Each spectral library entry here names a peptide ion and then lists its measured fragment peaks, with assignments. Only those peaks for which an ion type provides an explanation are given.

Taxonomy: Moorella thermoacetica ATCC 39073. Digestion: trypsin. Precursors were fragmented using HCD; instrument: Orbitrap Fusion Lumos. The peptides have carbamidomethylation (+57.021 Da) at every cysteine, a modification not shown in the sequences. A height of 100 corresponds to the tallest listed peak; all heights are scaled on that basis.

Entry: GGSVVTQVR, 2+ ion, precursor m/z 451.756
Masse 158.093, Int. 4 "y1-NH3"
Masse 159.113, Int. 11 "int SV-CO"
Masse 173.129, Int. 5 "int VT-CO"
Masse 175.119, Int. 19 "y1"
Masse 184.072, Int. 8 "b3-H2O"
Masse 187.108, Int. 3 "int SV"
Masse 201.123, Int. 4 "int VT"
Masse 202.082, Int. 10 "b3"
Masse 230.114, Int. 3 "int TQ"
Masse 257.161, Int. 4 "y2-NH3"
Masse 273.156, Int. 5 "a4"
Masse 274.188, Int. 5 "y2"
Masse 283.140, Int. 12 "b4-H2O"
Masse 301.152, Int. 5 "b4"
Masse 311.171, Int. 3 "int VTQ-H2O"
Masse 329.182, Int. 3 "int VTQ"
Masse 402.247, Int. 8 "y3"
Masse 486.269, Int. 3 "y4-NH3"
Masse 503.294, Int. 61 "y4"
Masse 584.353, Int. 4 "y5-H2O"
Masse 585.340, Int. 3 "y5-NH3"
Masse 602.363, Int. 100 "y5"
Masse 701.432, Int. 13 "y6"
Masse 728.395, Int. 11 "b8"
Estimated confidence: firm, 99%

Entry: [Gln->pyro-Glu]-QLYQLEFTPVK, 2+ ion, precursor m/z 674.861
Masse 120.081, Int. 5 "immonium F"
Masse 129.102, Int. 6 "y1-H2O"
Masse 130.086, Int. 8 "y1-NH3"
Masse 136.076, Int. 100 "immonium Y"
Masse 147.113, Int. 20 "y1"
Masse 197.129, Int. 18 "a2"
Masse 214.155, Int. 3 "int QL-CO"
Masse 215.139, Int. 3 "int LE-CO"
Masse 225.123, Int. 4 "b2"
Masse 242.150, Int. 4 "int QL"
Masse 243.134, Int. 4 "int LE"
Masse 246.181, Int. 6 "y2"
Masse 249.124, Int. 2 "int FT"
Masse 292.129, Int. 46 "int YQ"
Masse 298.175, Int. 2 "int TPV"
Masse 325.223, Int. 4 "y3-H2O"
Masse 343.234, Int. 79 "y3"
Masse 353.183, Int. 2 "int QLE-H2O"
Masse 360.193, Int. 13 "a3"
Masse 371.193, Int. 4 "int QLE"
Masse 388.187, Int. 24 "b3"
Masse 390.203, Int. 2 "int LEF"
Masse 405.214, Int. 19 "int LYQ"
Masse 426.272, Int. 4 "y4-H2O"
Masse 444.282, Int. 29 "y4"
Masse 472.267, Int. 13 "y8-H2O^2+"
Masse 488.251, Int. 4 "a4"
Masse 491.249, Int. 3 "int LEFT"
Masse 516.245, Int. 28 "b4"
Masse 554.291, Int. 3 "y9-NH3^2+"
Masse 573.342, Int. 7 "y5-H2O"
Masse 591.351, Int. 25 "y5"
Masse 629.330, Int. 15 "b5"
Masse 702.384, Int. 12 "y6-H2O"
Masse 720.393, Int. 53 "y6"
Masse 758.371, Int. 4 "b6"
Masse 815.467, Int. 5 "y7-H2O"
Masse 833.477, Int. 64 "y7"
Masse 943.526, Int. 4 "y8-H2O"
Masse 944.509, Int. 23 "y8-NH3"
Masse 961.537, Int. 15 "y8"
Masse 1124.603, Int. 2 "y9"
Estimated confidence: firm, 99%